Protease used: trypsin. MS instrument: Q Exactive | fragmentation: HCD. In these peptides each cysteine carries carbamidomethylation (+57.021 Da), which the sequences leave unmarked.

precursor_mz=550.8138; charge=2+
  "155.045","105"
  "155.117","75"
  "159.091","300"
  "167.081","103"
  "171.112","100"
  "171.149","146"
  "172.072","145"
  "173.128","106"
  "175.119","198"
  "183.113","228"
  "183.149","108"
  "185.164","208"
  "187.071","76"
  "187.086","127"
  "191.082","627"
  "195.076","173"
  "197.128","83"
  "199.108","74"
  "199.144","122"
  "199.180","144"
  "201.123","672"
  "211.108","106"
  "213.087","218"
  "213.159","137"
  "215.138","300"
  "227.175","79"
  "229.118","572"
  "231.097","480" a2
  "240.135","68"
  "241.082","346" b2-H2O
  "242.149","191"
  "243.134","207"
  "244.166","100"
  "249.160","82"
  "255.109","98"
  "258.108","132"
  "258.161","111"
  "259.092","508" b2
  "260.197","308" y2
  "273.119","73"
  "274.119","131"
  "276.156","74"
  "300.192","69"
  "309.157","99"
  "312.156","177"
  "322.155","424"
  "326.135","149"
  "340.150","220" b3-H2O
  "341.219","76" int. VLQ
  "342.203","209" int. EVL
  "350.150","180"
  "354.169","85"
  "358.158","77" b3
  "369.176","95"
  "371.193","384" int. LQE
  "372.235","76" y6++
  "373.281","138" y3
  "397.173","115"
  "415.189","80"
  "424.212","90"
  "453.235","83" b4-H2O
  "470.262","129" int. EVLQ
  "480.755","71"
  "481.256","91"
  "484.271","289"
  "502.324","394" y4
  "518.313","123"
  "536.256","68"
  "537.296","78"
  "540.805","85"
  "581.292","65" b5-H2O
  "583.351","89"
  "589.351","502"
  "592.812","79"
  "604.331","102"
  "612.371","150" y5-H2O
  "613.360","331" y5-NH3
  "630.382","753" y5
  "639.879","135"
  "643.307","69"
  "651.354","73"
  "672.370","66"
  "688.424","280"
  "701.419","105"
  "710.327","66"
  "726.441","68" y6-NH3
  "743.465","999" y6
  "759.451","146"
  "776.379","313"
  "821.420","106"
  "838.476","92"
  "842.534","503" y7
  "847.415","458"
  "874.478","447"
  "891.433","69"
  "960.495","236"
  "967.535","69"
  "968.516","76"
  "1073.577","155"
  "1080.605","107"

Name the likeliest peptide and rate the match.
EEVLQELIK
P(correct): 99%
Other possibilities: -

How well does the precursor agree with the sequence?
The m/z calculates to 550.8135, so the error is +0.5 ppm.

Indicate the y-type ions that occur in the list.
y2, y3, y4, y5, y6 and y7.